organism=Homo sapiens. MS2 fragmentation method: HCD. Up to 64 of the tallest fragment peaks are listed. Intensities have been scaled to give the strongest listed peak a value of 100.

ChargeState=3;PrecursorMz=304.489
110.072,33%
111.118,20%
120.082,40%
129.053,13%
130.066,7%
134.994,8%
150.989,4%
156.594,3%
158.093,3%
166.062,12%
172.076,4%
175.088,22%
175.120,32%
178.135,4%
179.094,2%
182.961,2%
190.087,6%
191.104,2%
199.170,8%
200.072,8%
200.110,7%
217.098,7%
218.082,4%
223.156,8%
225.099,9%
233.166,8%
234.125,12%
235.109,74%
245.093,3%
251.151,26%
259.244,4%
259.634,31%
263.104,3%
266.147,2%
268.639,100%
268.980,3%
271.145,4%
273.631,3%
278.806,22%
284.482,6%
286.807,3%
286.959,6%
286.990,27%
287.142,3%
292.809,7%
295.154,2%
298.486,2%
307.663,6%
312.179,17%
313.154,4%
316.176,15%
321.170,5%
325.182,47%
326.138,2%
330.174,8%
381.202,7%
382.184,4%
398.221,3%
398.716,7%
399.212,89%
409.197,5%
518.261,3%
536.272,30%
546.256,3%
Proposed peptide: DFLHSHR, 99%
Intensity explained: 69%
Protein's organism: Homo sapiens
Observed mass: 910.445 Da
Stretches of unproven order: none
Interpreted peaks:
110.072: Imm-H
120.082: Imm-F
156.594: y2++
158.093: y1-NH3
175.120: y1
191.104: y3-H2O++
200.110: y3++
223.156: LH-CO internal
225.099: HS internal
235.109: a2
245.093: b2-H2O
251.151: LH internal
259.634: y4-H2O++
263.104: b2
266.147: y6+++
268.639: y4++
295.154: y2-NH3
298.486: precursor-H2O+++
312.179: y2
316.176: y5-H2O++
325.182: y5++
381.202: y3-H2O
382.184: y3-NH3
398.221: FLH internal
398.716: y6++
399.212: y3
518.261: y4-H2O
536.272: y4